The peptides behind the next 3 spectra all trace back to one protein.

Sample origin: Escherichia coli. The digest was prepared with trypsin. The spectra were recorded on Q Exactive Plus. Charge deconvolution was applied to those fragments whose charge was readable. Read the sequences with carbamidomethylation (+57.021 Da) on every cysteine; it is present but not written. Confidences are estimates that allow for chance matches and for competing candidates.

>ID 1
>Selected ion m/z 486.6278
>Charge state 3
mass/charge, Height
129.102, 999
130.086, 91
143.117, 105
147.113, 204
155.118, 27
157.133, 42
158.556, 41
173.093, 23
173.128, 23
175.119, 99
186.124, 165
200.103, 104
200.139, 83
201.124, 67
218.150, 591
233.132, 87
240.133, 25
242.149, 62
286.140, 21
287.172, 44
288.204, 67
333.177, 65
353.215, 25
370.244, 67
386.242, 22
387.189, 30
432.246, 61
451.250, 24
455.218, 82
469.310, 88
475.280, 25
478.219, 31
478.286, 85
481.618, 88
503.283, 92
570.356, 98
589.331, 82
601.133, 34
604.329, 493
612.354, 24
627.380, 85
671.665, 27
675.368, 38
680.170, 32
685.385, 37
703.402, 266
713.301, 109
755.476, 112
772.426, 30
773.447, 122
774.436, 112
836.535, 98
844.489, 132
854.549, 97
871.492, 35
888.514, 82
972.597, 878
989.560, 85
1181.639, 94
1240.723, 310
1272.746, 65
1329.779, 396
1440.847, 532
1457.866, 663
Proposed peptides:
#1 KGAIVTGKVTAVDAK - near certain
Peak labels:
- y1 +K, 147.113
- y2 +A, 218.150
- y3 +D, 333.177
- y4 +V, 432.246
- y5 +A, 503.283
- y6 +T, 604.329
- y7 +V, 703.402
- y9 +GK, 888.514
- y10 +T, 989.560
- y13 +AIV, 1272.746
- y14 +G, 1329.779
- b2 +KG, 186.124
- b4 +AI, 370.244
- b5 +V, 469.310
- b6 +T, 570.356
- b7 +G, 627.380
- b8 +K, 755.476
- b9 +V, 854.549
- b13, 1240.723
- y1-18, 129.102
- y1-17, 130.086
- y2-18, 200.139
- y2-17, 201.124
- y7-18, 685.385
- y9-17, 871.492
- b3-17, 240.133
- b4-17, 353.215
- b9-18, 836.535
- b13-17^2, 612.354
- parent, 1457.866
- int. TA, 173.093
- int. GAI, 242.149
- int. AVD, 286.140
- int. TGK, 287.172
- int. VTGK, 386.242
- int. TAVD, 387.189

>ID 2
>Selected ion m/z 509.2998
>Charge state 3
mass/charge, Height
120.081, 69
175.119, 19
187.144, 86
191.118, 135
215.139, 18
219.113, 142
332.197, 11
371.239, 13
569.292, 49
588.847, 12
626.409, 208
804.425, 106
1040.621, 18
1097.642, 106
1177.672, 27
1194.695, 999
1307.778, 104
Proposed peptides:
#1 AFLPGSLVDVRPVR - near certain
Peak labels:
- y1 +R, 175.119
- y3 +PV, 371.239
- y5 +VR, 626.409
- y9, 1040.621
- y10 +G, 1097.642
- y11 +P, 1194.695
- y12 +L, 1307.778
- b2 +AF, 219.113
- b3 +L, 332.197
- y11-17, 1177.672
- y11-18^2, 588.847
- a2, 191.118
- int. PGSLVD, 569.292
- imm F, 120.081

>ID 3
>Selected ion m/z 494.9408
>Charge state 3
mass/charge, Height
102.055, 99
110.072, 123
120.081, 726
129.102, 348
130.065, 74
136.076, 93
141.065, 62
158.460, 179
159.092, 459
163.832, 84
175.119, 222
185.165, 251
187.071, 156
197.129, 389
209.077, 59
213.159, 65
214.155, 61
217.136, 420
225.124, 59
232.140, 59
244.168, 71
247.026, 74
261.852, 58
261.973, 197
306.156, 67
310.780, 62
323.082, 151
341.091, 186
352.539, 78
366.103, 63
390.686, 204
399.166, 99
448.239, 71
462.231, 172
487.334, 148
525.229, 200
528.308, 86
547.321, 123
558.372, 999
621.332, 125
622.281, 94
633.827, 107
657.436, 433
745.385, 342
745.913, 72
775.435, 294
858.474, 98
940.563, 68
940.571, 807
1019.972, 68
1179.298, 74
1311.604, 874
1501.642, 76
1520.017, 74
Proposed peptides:
#1 QLGEDPWVAIAKR - near certain
Peak labels:
- y1 +R, 175.119
- y4 +IAK, 487.334
- y4^2, 244.168
- y5 +A, 558.372
- y6 +V, 657.436
- y8 +PW, 940.571
- y9^2 +D, 528.308
- y11^2 +GE, 621.332
- b2-17, 225.124
- b5-18, 525.229
- b6-18, 622.281
- a2, 214.155
- int. DPW, 399.166
- imm E, 102.055
- imm W, 159.092

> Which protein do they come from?
Small ribosomal subunit protein bS1 (rpsA, P0AG69).

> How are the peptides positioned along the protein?
AFLPGSLVDVRPVR (129-142), QLGEDPWVAIAKR (261-273), KGAIVTGKVTAVDAK (450-464).

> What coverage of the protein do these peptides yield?
Covered: 42 of 557 residues = 8%.